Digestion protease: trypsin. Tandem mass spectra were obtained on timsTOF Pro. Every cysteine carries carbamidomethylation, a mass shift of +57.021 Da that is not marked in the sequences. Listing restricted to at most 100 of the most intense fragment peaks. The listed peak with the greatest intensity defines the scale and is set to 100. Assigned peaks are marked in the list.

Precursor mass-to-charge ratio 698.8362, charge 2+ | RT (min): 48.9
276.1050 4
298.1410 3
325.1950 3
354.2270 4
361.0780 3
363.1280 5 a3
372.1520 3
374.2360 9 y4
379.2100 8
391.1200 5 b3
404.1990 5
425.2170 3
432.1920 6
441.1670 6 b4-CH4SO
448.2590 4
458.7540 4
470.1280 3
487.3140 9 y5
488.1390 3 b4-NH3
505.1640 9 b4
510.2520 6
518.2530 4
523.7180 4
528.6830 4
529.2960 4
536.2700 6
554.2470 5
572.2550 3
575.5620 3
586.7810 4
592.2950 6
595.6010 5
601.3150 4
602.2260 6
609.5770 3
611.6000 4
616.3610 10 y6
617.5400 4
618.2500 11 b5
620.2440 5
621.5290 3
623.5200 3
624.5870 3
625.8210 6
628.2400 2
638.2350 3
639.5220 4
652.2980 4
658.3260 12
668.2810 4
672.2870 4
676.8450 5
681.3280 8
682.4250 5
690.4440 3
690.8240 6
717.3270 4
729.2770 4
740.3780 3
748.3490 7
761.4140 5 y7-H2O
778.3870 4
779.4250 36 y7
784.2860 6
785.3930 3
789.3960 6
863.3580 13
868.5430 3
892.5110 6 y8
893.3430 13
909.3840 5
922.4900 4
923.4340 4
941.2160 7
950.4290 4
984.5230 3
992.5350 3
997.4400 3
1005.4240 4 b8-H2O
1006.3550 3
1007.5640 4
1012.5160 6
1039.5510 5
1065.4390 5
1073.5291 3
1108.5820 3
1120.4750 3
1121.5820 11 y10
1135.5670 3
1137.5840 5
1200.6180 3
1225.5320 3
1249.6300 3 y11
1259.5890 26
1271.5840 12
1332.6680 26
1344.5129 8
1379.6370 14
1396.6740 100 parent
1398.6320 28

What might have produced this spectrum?
M[+15.9949]QDNIYEIGGIK
Est. probability: 0.99

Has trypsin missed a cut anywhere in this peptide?
Missed cleavages: none.